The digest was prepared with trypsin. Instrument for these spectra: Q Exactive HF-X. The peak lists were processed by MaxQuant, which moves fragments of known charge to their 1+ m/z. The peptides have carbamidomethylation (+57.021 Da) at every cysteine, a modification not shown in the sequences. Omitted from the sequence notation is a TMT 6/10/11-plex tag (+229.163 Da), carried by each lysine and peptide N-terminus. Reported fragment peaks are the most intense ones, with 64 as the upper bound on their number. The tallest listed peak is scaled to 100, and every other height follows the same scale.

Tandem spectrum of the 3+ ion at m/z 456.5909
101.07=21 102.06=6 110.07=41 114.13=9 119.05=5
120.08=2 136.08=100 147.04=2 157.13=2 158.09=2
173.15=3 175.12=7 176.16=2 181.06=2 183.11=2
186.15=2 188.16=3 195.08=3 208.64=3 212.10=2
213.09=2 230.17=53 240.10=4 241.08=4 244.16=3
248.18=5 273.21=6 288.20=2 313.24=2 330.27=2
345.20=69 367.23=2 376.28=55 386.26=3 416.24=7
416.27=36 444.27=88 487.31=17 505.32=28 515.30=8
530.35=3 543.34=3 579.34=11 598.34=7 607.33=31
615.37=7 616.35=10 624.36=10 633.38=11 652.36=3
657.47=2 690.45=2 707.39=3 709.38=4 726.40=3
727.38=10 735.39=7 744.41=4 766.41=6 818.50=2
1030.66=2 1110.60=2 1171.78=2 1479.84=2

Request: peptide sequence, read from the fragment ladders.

Precursor: m/z 456.5909; charge: 3+; neutral mass: 1366.751 Da.

y ions in order from the C-terminus, measured from water plus a proton (19.018):
y1 376.28: +357.26 = K(+229.16)
y2 505.32: +129.04 = E
y3 633.38: +128.06 = Q
Intact peptide (MH+) less the final y ion: 734.38 = an open gap

The b ions, taken from the N-terminus, build up from a proton (1.007):
b1 345.20: +344.19 = D with the terminal +229.16
b2 444.27: +99.07 = V
b3 607.33: +163.06 = Y
b4 735.39: +128.06 = Q
Between the last b ion and the whole peptide (MH+ - H2O): 614.36 = an open gap

Matched peptide: DVYQQEK. Calculated mass: 1366.750 Da.

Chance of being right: 99%
Marked peaks:
mz,ion
376.28,y1
505.32,y2
633.38,y3
345.20,b1
444.27,b2
607.33,b3
735.39,b4
487.31,y2-H2O
244.16,y2-H2O^2+
615.37,y3-H2O
616.35,y3-NH3
744.41,y4-NH3
416.27,a2
579.34,a3
707.39,a4
101.07,imm Q
102.06,imm E
136.08,imm Y
230.17,whole tag